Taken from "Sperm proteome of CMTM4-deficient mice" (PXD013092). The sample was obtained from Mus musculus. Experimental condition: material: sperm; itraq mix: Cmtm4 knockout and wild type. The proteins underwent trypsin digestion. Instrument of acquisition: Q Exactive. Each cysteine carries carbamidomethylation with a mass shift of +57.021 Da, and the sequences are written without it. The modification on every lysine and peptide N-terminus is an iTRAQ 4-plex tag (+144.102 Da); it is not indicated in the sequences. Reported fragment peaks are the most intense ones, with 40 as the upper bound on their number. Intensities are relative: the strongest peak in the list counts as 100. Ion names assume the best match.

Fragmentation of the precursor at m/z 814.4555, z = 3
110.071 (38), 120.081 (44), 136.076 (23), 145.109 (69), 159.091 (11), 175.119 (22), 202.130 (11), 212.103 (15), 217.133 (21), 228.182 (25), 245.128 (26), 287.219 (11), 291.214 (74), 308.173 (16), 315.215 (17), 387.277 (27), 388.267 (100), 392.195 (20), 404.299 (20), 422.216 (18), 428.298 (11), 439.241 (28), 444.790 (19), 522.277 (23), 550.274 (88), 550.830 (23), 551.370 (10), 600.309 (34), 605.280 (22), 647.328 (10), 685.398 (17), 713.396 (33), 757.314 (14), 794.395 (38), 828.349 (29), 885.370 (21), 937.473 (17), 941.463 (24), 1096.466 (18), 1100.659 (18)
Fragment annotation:
388.267: y2+
550.274: b3+
291.214: y1+
145.109: intact tag
120.081: imm(F)
794.395: b5+
600.309: internal PDDK
713.396: internal PDDKI
387.277: y4++
245.128: internal PF
941.463: b6+
550.830: y7++
522.277: a3+
136.076: imm(Y)
217.133: internal PF-CO
392.195: internal PFF
444.790: y5++
1100.659: y7+
422.216: b2+
308.173: b1+
647.328: b4+
Peptide: YNQPFFVTSLPDDKIPK
P(correct): 0.99
PTMs: only the fixed ones
Calculated mass: 2440.3368 Da
Cleavages seen: 11 of 16
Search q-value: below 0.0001
From protein: Tripeptidyl-peptidase 2 (Tpp2, Q64514)
Protein positions: 945-961
Species: Mus musculus
Measured neutral mass: 2440.345 Da